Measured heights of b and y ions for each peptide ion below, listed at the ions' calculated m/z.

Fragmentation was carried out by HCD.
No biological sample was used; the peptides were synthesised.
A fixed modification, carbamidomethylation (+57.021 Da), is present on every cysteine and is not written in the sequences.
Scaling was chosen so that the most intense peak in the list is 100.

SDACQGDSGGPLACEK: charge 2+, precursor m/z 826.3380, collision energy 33
147.113: 9% y1
203.066: 26% b2
274.103: 34% b3
276.155: 14% y2
434.134: 22% b4
436.186: 72% y3
507.223: 58% y4
562.193: 6% b5
609.775: 3% y12++
619.214: 4% b6
620.307: 4% y5
689.790: 10% y13++
717.360: 33% y6
734.241: 4% b7
774.381: 27% y7
821.273: 2% b8
831.403: 41% y8
918.435: 54% y9
935.316: 2% b10
1033.462: 25% y10
1090.483: 100% y11
1145.453: 2% b12
1216.490: 2% b13
1218.542: 24% y12
1378.573: 6% y13
1449.610: 1% y14

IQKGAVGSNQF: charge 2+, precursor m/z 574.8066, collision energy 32
166.086: 53% y1
242.150: 100% b2
294.145: 35% y2
299.190: 1% b6++
327.700: 1% b7++
370.245: 9% b3
371.216: 5% b8++
408.188: 11% y3
427.266: 13% b4
428.238: 38% b9++
492.267: 26% b10++
495.220: 2% y4
498.303: 44% b5
518.265: 2% y10++
552.241: 11% y5
597.372: 76% b6
651.310: 14% y6
654.393: 18% b7
722.347: 2% y7
741.425: 28% b8
779.368: 4% y8
855.468: 40% b9
907.463: 51% y9
983.527: 13% b10
1035.522: 9% y10

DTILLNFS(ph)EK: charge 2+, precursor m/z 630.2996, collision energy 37
147.113: 100% y1
217.082: 70% b2
276.155: 19% y2
330.166: 61% b3
443.154: 17% y3
817.349: 32% y6
930.433: 30% y7

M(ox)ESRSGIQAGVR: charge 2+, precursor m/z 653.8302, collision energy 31
175.119: 21% y1
277.085: 5% b2
331.209: 3% y3
364.117: 2% b3
402.246: 4% y4
453.211: 3% b8++
488.729: 3% b9++
515.791: 100% y10++
517.240: 4% b10++
520.218: 3% b4
530.305: 6% y5
580.313: 3% y11++
643.389: 2% y6
700.410: 9% y7
777.356: 3% b7
787.442: 15% y8
905.415: 4% b8
976.452: 5% b9
1033.473: 4% b10
1132.542: 6% b11

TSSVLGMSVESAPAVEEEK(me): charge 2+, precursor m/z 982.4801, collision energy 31
189.087: 3% b2
276.119: 4% b3
290.171: 6% y2
375.187: 7% b4
419.214: 6% y3
488.271: 5% b5
548.256: 13% y4
647.325: 4% y5
815.415: 100% y7
886.452: 30% y8
973.484: 69% y9
1102.526: 91% y10
1201.595: 43% y11
1288.627: 86% y12
1419.667: 26% y13
1476.689: 57% y14
1589.773: 18% y15

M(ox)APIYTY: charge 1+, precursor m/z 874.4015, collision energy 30
219.080: 100% b2
316.133: 76% b3
429.217: 87% b4
446.192: 46% y3
592.280: 41% b5
656.329: 81% y5
693.328: 22% b6

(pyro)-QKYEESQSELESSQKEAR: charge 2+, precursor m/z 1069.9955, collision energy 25
175.119: 34% y1
246.156: 78% y2
375.199: 43% y3
403.198: 11% b3
503.294: 31% y4
532.240: 23% b4
631.352: 19% y5
661.283: 47% b5
718.384: 34% y6
739.858: 11% y13++
748.315: 18% b6
804.379: 40% y14++
805.416: 100% y7
868.900: 43% y15++
876.373: 36% b7
934.459: 69% y8
950.432: 60% y16++
963.405: 14% b8
1047.543: 83% y9
1092.448: 42% b9
1176.585: 30% y10
1205.532: 25% b10
1263.618: 78% y11
1334.575: 35% b11
1391.676: 15% y12
1421.607: 13% b12
1478.708: 60% y13
1607.751: 17% y14
1636.697: 9% b14
1764.792: 10% b15
1893.835: 11% b16

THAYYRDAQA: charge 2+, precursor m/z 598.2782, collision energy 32
239.114: 73% b2
310.151: 21% b3
473.214: 2% b4
489.725: 2% b8++
547.754: 19% y9++
553.754: 4% b9++
560.279: 3% y5
723.342: 12% y6
886.405: 38% y7
907.406: 2% b7
957.442: 100% y8
978.443: 3% b8

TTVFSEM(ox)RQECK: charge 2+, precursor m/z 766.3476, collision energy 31
147.113: 38% y1
203.103: 81% b2
302.171: 51% b3
307.143: 100% y2
542.232: 24% y8++
615.766: 87% y9++
665.300: 82% y10++
693.295: 21% b11++
715.824: 22% y11++
720.346: 32% y5
867.381: 30% y6
968.451: 18% b8
996.424: 30% y7
1083.456: 79% y8
1225.552: 40% b10
1230.524: 92% y9
1329.593: 32% y10

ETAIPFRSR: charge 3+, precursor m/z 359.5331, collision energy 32
175.119: 7% y1
262.151: 3% y2
283.164: 3% y4++
331.690: 100% y5++
388.232: 13% y6++
423.751: 19% y7++
474.275: 4% y8++
565.320: 2% y4
662.373: 10% y5

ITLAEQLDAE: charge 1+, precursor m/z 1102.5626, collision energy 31
148.060: 7% y1
215.139: 35% b2
219.098: 12% y2
328.223: 25% b3
399.260: 50% b4
447.209: 12% y4
528.303: 52% b5
575.267: 23% y5
656.361: 100% b6
769.445: 33% b7
884.472: 22% b8

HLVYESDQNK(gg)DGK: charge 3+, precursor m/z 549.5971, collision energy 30
147.113: 13% y1
204.134: 72% y2
251.150: 86% b2
281.153: 3% y4++
319.161: 65% y3
321.666: 17% b5++
338.175: 3% y5++
350.219: 68% b3
365.182: 22% b6++
402.204: 9% y6++
422.695: 6% b7++
459.717: 9% y7++
503.233: 7% y8++
513.282: 100% b4
561.299: 50% y4
567.755: 3% y9++
642.325: 97% b5
649.286: 9% y10++
664.815: 9% b10++
675.342: 78% y5
698.821: 6% y11++
722.329: 10% b11++
729.357: 38% b6
803.401: 24% y6
844.384: 58% b7
918.428: 22% y7
972.442: 18% b8
1005.460: 18% y8
1086.485: 8% b9
1134.502: 6% y9

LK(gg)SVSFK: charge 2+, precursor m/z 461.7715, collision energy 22
147.113: 15% y1
294.181: 9% y2
356.229: 25% b2
381.213: 16% y3
443.261: 5% b3
480.282: 6% y4
542.330: 6% b4
567.314: 100% y5
629.362: 6% b5
776.430: 18% b6
809.452: 29% y6